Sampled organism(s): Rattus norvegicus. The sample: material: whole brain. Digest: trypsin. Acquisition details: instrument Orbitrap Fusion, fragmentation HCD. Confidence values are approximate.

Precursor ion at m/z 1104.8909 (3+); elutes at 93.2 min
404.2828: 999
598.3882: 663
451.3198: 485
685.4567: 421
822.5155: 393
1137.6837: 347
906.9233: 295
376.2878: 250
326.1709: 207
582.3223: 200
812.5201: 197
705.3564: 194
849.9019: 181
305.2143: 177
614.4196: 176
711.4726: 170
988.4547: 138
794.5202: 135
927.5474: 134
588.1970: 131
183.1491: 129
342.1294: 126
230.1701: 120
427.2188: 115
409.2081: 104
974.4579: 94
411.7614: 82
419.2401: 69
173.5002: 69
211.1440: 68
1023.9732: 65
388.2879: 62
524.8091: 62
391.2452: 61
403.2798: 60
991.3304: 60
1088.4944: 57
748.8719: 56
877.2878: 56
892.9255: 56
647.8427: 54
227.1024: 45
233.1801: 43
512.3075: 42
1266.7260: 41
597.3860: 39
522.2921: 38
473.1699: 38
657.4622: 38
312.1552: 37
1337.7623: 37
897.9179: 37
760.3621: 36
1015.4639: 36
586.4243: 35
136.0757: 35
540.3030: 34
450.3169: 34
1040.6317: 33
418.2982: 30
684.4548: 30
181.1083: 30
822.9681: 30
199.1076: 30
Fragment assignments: 136.0757: Y immonium | 183.1491: int PL-CO | 199.1076: int PE-CO | 211.1440: int PL | 227.1024: int PE | 305.2143: intact tag | 326.1709: int PLD | 342.1294: int PED | 376.2878: a1+ | 404.2828: b1+ | 411.7614: b5++ | 419.2401: int PLAH | 427.2188: int PLDT | 451.3198: y1+ | 473.1699: int PEDM | 512.3075: y6-NH3++ | 524.8091: b7++ | 540.3030: int PLDTI | 582.3223: b8++ | 586.4243: a3+ | 588.1970: int PEDMD | 598.3882: y2+ | 614.4196: b3+ | 647.8427: b9++ | 657.4622: a4+ | 685.4567: b4+ | 705.3564: b10++ | 711.4726: y3+ | 748.8719: b11++ | 794.5202: a5+ | 812.5201: y4+ | 822.5155: b5+ | 849.9019: b13++ | 897.9179: b14-H2O++ | 906.9233: b14++ | 927.5474: y5+ | 988.4547: b15++ | 1015.4639: b16-NH3++ | 1023.9732: b16++ | 1040.6317: y6+ | 1088.4944: b17++ | 1137.6837: y7+ | 1266.7260: y8+ | 1337.7623: y9+
Best hit: [TMTpro]-VPLAHPEDMDSSDNYAEPLDTIFK[TMTpro] (99%)
Chemical formula: C135[13C]14H228N30[15N]4O48S
Calculated mass: 3311.6517 Da
Intensity explained: 87%
Cleavages seen: 20 of 23
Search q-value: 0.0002